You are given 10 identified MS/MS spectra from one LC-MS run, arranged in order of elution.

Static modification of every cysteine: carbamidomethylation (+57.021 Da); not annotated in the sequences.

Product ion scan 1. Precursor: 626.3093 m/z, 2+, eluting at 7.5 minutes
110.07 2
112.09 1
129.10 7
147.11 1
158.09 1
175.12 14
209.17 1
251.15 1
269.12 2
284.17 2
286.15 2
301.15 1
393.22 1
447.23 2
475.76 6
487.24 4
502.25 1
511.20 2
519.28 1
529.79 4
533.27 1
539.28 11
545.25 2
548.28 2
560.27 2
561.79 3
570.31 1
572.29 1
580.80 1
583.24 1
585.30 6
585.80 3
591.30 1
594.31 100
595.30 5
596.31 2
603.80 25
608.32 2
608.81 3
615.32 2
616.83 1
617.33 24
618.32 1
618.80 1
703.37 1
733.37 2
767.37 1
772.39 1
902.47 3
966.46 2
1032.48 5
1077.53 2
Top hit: ERAQSLSM(ox)GTR
Match confidence: fairly high, 90%
Explained intensity: 48% | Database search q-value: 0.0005 | Order not shown by the fragments: A3-Q4, S5-S7, M8-T10
Interpreted peaks: 594.31 is precursor-CH4SO^2+, 175.12 is y1, 529.79 is y10-CH4SO^2+, 561.79 is y10^2+, 902.47 is y9-CH4SO, 269.12 is b2-NH3, 966.46 is y9, 286.15 is b2, 767.37 is y7, 158.09 is y1-NH3, 772.39 is b7, 112.09 is Imm-R-NH3, 703.37 is y7-CH4SO

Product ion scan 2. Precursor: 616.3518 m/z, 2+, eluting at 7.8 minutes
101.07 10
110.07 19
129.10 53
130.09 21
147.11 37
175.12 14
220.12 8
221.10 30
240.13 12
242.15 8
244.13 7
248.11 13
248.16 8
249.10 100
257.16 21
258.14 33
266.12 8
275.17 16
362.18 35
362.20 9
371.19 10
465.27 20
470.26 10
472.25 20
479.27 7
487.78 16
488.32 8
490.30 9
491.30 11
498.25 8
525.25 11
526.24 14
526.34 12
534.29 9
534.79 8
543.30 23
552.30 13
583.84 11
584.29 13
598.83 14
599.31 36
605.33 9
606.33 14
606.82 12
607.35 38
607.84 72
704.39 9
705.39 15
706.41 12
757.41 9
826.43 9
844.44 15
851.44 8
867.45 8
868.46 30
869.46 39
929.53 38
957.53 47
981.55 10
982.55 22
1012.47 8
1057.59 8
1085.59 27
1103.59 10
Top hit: QRLKCASLQK
Match confidence: high, 98%
Explained intensity: 43% | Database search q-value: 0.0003 | Order not shown by the fragments: Q1-K4, C5-A6
Interpreted peaks: 607.84 is precursor-NH3^2+, 129.10 is y1-H2O, 957.53 is b8, 929.53 is a8, 607.35 is precursor-H2O^2+, 147.11 is y1, 258.14 is y2-NH3, 1085.59 is b9, 543.30 is b9^2+, 257.16 is y2-H2O, 130.09 is y1-NH3, 275.17 is y2, 844.44 is b7, 526.34 is b4, 101.07 is a1, 470.26 is b8-H2O^2+, 757.41 is b6, 534.29 is b9-H2O^2+, 826.43 is b7-H2O, 1057.59 is a9, 534.79 is b9-NH3^2+, 479.27 is b8^2+

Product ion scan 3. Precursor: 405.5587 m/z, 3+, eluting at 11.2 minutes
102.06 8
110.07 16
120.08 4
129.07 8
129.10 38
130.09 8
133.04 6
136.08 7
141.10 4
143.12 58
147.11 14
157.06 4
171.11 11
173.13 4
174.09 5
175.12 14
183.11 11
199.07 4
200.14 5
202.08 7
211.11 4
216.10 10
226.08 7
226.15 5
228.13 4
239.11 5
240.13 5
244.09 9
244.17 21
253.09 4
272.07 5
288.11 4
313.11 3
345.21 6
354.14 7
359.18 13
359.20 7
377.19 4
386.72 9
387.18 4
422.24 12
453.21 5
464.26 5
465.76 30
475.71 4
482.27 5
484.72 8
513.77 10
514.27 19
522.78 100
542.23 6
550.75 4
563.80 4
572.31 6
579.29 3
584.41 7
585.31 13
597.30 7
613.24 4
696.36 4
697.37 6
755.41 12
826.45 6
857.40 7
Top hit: AVNSAGISRPSR
Match confidence: high, 99%
Explained intensity: 52% | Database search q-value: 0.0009 | Order not shown by the fragments: G6-R9, P10-S11
Interpreted peaks: 522.78 is y10^2+, 143.12 is a2, 465.76 is y9^2+, 514.27 is y10-NH3^2+, 175.12 is y1, 585.31 is y5-NH3, 755.41 is y7-NH3, 422.24 is y8^2+, 171.11 is b2, 216.10 is internal SAG, 513.77 is y10-H2O^2+, 386.72 is y7^2+, 129.07 is internal AG, 202.08 is internal NS, 359.20 is y3, 572.31 is y11^2+, 826.45 is y8-NH3, 174.09 is internal NS-CO, 563.80 is y11-NH3^2+
Probably co-isolated: LNECVDHTPK (3+, m/z 404.86): 147.11 is y1, 228.13 is b2, 244.17 is y2, 345.21 is y3, 482.27 is y4, 597.30 is y5, 696.36 is y6

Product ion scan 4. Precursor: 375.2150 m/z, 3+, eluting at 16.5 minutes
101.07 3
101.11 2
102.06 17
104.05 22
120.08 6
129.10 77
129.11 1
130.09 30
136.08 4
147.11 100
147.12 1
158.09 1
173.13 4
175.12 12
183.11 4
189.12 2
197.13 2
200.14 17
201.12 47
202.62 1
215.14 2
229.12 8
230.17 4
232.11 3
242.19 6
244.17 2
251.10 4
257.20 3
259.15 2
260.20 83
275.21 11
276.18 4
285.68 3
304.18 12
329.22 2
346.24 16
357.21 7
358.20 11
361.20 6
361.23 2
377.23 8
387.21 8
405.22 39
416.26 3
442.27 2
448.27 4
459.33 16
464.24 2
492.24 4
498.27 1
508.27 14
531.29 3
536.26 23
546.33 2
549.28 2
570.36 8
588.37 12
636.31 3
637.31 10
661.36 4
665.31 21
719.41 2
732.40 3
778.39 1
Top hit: RFTMELAKK
Match confidence: high, 99%
Explained intensity: 66% | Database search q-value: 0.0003 | Order not shown by the fragments: R1-F2
Interpreted peaks: 147.11 is y1, 129.10 is y1-H2O, 405.22 is b3, 130.09 is y1-NH3, 536.26 is b4, 104.05 is Imm-M, 665.31 is b5, 102.06 is Imm-E, 200.14 is internal AK, 346.24 is y3, 459.33 is y4, 508.27 is a4, 304.18 is b2, 588.37 is y5, 275.21 is y2, 637.31 is a5, 387.21 is b3-H2O, 377.23 is a3, 570.36 is y5-H2O, 120.08 is Imm-F, 276.18 is a2, 230.17 is y4^2+, 257.20 is y2-H2O, 285.68 is y5-H2O^2+, 442.27 is internal ELAK, 101.11 is Imm-K, 329.22 is y3-NH3, 719.41 is y6, 778.39 is b6

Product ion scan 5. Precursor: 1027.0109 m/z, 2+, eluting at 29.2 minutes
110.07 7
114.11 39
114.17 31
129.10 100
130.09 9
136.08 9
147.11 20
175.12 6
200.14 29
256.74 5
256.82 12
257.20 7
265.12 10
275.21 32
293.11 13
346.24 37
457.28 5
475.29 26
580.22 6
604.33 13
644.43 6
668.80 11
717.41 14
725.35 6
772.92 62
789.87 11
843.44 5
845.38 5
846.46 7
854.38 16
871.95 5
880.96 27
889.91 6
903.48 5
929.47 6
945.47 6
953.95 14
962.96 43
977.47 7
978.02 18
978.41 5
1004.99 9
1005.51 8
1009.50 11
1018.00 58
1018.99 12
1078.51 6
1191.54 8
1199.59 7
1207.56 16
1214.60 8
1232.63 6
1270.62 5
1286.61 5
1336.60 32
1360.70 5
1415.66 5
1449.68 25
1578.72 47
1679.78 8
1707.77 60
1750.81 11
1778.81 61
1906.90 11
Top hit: YETDAIQRTEELEEAKK
Match confidence: high, 99%
Explained intensity: 76% | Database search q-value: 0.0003 | Order not shown by the fragments: T3-D4, Q7-R8
Interpreted peaks: 129.10 is y1-H2O, 772.92 is y13^2+, 1778.81 is b15, 1707.77 is b14, 1018.00 is precursor-H2O^2+, 1578.72 is b13, 346.24 is y3, 275.21 is y2, 1336.60 is b11, 200.14 is internal AK, 880.96 is y15^2+, 475.29 is y4, 1449.68 is b12, 147.11 is y1, 854.38 is b14^2+, 1207.56 is b10, 717.41 is y6, 953.95 is b16^2+, 604.33 is y5, 293.11 is b2, 789.87 is b13^2+, 668.80 is b11^2+, 1906.90 is b16, 1750.81 is a15, 265.12 is a2, 136.08 is Imm-Y, 130.09 is y1-NH3, 1679.78 is a14, 977.47 is b8, 257.20 is y2-H2O, 846.46 is y7, 1078.51 is b9, 725.35 is b12^2+, 580.22 is b5, 889.91 is b15^2+, 945.47 is y16^2+, 457.28 is y4-H2O, 845.38 is b14-H2O^2+, 1360.70 is y11, 871.95 is y15-H2O^2+

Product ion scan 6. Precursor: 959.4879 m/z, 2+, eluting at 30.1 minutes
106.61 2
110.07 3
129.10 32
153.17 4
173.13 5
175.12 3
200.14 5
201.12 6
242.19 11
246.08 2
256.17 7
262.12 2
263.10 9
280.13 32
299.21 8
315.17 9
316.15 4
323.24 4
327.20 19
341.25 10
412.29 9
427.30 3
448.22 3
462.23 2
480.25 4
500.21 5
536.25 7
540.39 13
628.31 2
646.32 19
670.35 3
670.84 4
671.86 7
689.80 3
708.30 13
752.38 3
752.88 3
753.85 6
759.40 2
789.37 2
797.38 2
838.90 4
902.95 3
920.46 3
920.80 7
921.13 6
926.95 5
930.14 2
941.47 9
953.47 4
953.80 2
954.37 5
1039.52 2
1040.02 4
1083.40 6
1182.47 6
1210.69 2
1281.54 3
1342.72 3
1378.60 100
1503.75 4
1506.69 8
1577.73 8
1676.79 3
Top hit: IKVAKPVVEMDGDEMTR
Match confidence: fairly high, 90%
Explained intensity: 50% | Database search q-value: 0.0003 | Order not shown by the fragments: M10-D11, G12-D13, E14-T16
Interpreted peaks: 1378.60 is y12, 540.39 is b5, 708.30 is y6, 242.19 is b2, 341.25 is b3, 412.29 is b4, 1577.73 is y14, 1506.69 is y13, 299.21 is internal KVA, 536.25 is y4, 1083.40 is y9, 1182.47 is y10, 753.85 is y13^2+, 954.37 is y8, 200.14 is internal AK, 838.90 is y15^2+, 323.24 is b3-H2O, 689.80 is y12^2+, 1676.79 is y15, 1281.54 is y11, 902.95 is y16^2+, 175.12 is y1, 427.30 is internal KVAK, 1210.69 is b11, 789.37 is y14^2+

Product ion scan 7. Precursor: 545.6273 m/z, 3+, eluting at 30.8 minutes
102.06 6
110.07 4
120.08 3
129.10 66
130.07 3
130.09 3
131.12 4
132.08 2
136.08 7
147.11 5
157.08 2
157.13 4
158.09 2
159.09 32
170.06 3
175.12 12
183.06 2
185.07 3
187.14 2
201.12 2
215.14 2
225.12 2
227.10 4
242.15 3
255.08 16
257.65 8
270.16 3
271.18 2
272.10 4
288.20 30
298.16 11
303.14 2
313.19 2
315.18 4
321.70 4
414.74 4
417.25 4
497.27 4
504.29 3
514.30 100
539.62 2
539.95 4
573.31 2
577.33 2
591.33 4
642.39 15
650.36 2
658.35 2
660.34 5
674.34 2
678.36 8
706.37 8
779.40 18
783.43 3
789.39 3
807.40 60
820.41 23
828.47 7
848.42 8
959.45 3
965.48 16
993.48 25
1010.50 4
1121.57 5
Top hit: YRALSSEWKPEIR
Match confidence: high, 99%
Explained intensity: 68% | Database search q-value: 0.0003 | Order not shown by the fragments: Y1-R2, A3-L4
Interpreted peaks: 514.30 is y4, 807.40 is b7, 159.09 is Imm-W, 288.20 is y2, 993.48 is b8, 779.40 is a7, 965.48 is a8, 642.39 is y5, 175.12 is y1, 678.36 is b6, 257.65 is y4^2+, 828.47 is y6, 136.08 is Imm-Y, 102.06 is Imm-E, 660.34 is b6-H2O, 1121.57 is b9, 497.27 is y4-NH3, 414.74 is y6^2+, 321.70 is y5^2+, 315.18 is internal WK, 227.10 is internal PE, 539.95 is precursor-NH3^3+, 591.33 is b5, 417.25 is y3, 504.29 is b4, 789.39 is b7-H2O, 313.19 is y5-NH3^2+, 271.18 is y2-NH3, 650.36 is a6, 539.62 is precursor-H2O^3+, 158.09 is y1-NH3, 303.14 is b2-NH3, 674.34 is b11^2+, 201.12 is internal LS, 573.31 is b5-H2O, 658.35 is y11^2+

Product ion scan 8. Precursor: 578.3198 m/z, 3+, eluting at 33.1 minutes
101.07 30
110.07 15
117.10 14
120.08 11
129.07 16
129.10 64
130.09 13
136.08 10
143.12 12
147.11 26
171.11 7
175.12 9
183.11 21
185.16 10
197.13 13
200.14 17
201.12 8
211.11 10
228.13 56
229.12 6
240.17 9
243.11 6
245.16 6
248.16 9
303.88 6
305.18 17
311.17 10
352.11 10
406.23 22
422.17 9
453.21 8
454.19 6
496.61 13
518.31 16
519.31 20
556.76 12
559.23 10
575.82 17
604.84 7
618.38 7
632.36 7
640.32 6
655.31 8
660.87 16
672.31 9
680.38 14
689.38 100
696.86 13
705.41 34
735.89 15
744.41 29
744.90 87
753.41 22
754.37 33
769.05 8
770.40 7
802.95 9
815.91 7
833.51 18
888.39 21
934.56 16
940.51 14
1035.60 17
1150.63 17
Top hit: GAVQGGLDTTKSVLTGTK
Match confidence: high, 99%
Explained intensity: 68% | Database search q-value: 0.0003 | Order not shown by the fragments: G1-A2
Interpreted peaks: 689.38 is y14^2+, 744.90 is y15-NH3^2+, 129.10 is y1-H2O, 228.13 is b3, 705.41 is y7, 101.07 is a2, 744.41 is y15-H2O^2+, 147.11 is y1, 753.41 is y15^2+, 406.23 is y4, 519.31 is y5, 833.51 is y8, 200.14 is a3, 575.82 is y11^2+, 305.18 is y3, 1150.63 is y11, 1035.60 is y10, 934.56 is y9, 129.07 is b2, 660.87 is y13^2+, 518.31 is y10^2+, 680.38 is y14-H2O^2+, 130.09 is y1-NH3, 143.12 is internal AV-CO, 248.16 is y2, 802.95 is y16^2+, 453.21 is b6-NH3, 201.12 is internal LD-CO, 618.38 is y6, 632.36 is y12^2+, 171.11 is internal AV, 243.11 is internal QGG, 229.12 is internal LD

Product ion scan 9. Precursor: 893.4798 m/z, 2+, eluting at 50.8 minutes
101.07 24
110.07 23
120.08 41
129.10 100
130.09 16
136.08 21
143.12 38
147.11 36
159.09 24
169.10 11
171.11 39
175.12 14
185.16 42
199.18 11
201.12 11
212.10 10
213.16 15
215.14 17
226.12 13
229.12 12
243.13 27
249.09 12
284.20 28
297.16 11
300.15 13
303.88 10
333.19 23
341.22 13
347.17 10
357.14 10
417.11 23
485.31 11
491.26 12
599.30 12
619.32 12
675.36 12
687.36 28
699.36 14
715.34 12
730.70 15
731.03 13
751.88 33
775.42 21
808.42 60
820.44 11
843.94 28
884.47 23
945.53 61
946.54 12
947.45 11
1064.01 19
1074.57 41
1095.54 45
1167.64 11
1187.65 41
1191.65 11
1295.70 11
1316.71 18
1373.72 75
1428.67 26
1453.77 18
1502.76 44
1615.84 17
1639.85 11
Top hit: GILEGELEGIRGAGTWK
Match confidence: high, 99%
Explained intensity: 61% | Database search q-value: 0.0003 | Order not shown by the fragments: G1-I2, G9-I10, G12-A13, G14-T15
Interpreted peaks: 129.10 is y1-H2O, 1373.72 is y13, 945.53 is y9, 808.42 is y15^2+, 1502.76 is y14, 1187.65 is y11, 1074.57 is y10, 171.11 is b2, 143.12 is a2, 147.11 is y1, 751.88 is y14^2+, 687.36 is y13^2+, 284.20 is b3, 243.13 is internal LE, 159.09 is Imm-W, 884.47 is precursor-H2O^2+, 333.19 is y2, 775.42 is y7, 1453.77 is b15, 1316.71 is y12, 1615.84 is y15, 215.14 is internal LE-CO, 130.09 is y1-NH3, 300.15 is internal LEG, 599.30 is b6, 619.32 is y6, 491.26 is y4, 1639.85 is b16, 1295.70 is b13, 1167.64 is b11

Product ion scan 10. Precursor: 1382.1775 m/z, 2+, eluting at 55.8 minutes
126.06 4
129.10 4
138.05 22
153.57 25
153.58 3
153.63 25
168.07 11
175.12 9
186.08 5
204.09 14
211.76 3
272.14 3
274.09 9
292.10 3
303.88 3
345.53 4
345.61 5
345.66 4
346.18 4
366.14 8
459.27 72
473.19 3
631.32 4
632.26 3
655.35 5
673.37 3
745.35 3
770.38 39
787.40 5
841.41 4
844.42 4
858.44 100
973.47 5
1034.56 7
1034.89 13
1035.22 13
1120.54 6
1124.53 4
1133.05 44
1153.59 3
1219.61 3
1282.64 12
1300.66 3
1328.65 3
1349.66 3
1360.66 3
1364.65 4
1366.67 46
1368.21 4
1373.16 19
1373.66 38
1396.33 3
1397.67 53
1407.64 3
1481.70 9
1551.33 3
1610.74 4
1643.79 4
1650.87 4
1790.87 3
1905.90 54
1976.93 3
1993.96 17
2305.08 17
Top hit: AQALDRDGNLVEDFVFDAGVGDIGNR
Match confidence: high, 99%
Explained intensity: 72% | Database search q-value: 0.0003 | Order not shown by the fragments: A1-D5, G8-V11, G19-V20, G21-D22, G24-N25
Interpreted peaks: 858.44 is y9, 459.27 is y4, 1905.90 is b17, 1397.67 is b13, 1366.67 is y13, 1133.05 is y21^2+, 770.38 is b7, 1373.66 is precursor-NH3^2+, 1373.16 is precursor-H2O^2+, 2305.08 is b22, 1993.96 is y19, 1282.64 is b12, 1481.70 is y14, 175.12 is y1, 1120.54 is y11, 787.40 is y8, 655.35 is b6, 973.47 is y10, 631.32 is y6, 1124.53 is y21-NH3^2+, 1643.79 is b15, 1610.74 is y15, 841.41 is y9-NH3, 346.18 is y3, 1153.59 is b11, 1790.87 is b16, 1976.93 is b18, 272.14 is y2-NH3, 1219.61 is y12

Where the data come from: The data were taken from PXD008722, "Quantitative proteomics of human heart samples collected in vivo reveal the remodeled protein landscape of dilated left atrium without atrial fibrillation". The sample was obtained from Homo sapiens. Recorded for this sample: material: right atrium biopsy; clinical group: mitral valve regurgitation; fraction: 10. Digestion: trypsin. These are HCD spectra acquired on Q Exactive.